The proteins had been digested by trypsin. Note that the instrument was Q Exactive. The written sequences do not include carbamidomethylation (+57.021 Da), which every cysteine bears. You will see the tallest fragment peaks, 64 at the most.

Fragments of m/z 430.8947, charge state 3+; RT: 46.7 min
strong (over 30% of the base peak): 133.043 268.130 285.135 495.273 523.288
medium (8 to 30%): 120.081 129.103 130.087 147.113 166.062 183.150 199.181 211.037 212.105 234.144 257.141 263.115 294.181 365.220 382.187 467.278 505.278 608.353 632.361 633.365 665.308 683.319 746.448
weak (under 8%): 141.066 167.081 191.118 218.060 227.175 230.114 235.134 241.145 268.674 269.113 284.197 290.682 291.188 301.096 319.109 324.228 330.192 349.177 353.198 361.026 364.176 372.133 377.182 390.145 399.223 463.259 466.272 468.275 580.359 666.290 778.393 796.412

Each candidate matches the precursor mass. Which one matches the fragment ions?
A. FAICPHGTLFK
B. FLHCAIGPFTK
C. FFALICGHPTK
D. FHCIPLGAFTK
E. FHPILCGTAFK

The answer is FHPILCGTAFK, option E. Matched b and y ions stand at 2 for A, 1 for B, 1 for C, 4 for D and 11 for E.

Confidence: very high, 99%
Peak assignments: y1 at 147.113, y2 at 294.181, y3 at 365.220, y4 at 466.272, y5 at 523.288, y6 at 683.319, y7 at 796.412, b2 at 285.135, b3 at 382.187, b4 at 495.273, b5 at 608.353, y1-H2O at 129.103, y1-NH3 at 130.087, y5-H2O at 505.278, y6-H2O at 665.308, y6-NH3 at 666.290, y7-H2O at 778.393, b3-H2O at 364.176, a2 at 257.141, a4 at 467.278, a5 at 580.359, internal-IL-CO at 199.181, internal-GTA-H2O at 212.105, internal-CG at 218.060, internal-IL at 227.175, internal-GTA at 230.114, internal-CGT-H2O at 301.096, internal-CGT at 319.109, internal-PIL at 324.228, internal-GTAF at 377.182, internal-CGTA at 390.145, imm. F at 120.081, imm. C(cam) at 133.043